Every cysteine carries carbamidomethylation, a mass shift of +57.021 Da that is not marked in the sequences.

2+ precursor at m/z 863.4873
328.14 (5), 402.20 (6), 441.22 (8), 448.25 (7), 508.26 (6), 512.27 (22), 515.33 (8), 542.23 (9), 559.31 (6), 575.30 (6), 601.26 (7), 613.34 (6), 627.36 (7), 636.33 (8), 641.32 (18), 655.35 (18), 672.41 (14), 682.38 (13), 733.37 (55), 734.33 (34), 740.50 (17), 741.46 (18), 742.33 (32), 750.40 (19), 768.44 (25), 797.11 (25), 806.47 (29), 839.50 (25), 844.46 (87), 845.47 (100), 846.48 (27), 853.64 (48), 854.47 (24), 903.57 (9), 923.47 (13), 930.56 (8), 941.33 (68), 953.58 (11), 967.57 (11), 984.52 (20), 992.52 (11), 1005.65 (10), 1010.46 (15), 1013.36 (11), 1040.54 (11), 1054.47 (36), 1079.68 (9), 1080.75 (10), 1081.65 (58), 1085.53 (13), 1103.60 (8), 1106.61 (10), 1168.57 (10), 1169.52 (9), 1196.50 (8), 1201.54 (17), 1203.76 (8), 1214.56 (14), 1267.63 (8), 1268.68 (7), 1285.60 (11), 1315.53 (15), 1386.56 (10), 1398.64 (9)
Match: ILLANFLAQTEALM(ox)R(+6) [very strong, 99%]
PTMs: oxidation on M14 and a heavy SILAC label on R15; Monoisotopic mass: 1724.9591 Da; Protein match: Glucose-6-phosphate isomerase (GPI, P06744); Position in protein: 424-438; Organism: Homo sapiens; Observed mass: 1724.960 Da
Assignments:
  941.33 y8
  1054.47 y9
  742.33 y6
  839.50 b8-NH3
  768.44 b7-NH3
  512.27 y4
  984.52 b9
  750.40 y13^2
  655.35 b6-NH3
  641.32 y5
  1201.54 y10
  1315.53 y11
  1214.56 b11
  672.41 b6
  1085.53 b10
  967.57 b9-NH3
  1285.60 b12
  1386.56 y12
  1398.64 b13
  1196.50 b11-H2O
  441.22 y3
  1267.63 b12-H2O
  601.26 y10^2
  508.26 b5-NH3
  328.14 y2

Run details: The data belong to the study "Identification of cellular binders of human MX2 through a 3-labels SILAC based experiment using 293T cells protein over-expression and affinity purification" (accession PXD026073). The analysed material came from Homo sapiens. Proteolytic enzyme: trypsin. Spectra from LTQ Orbitrap Velos. Fragment masses are of low resolution, good to about 0.5 m/z.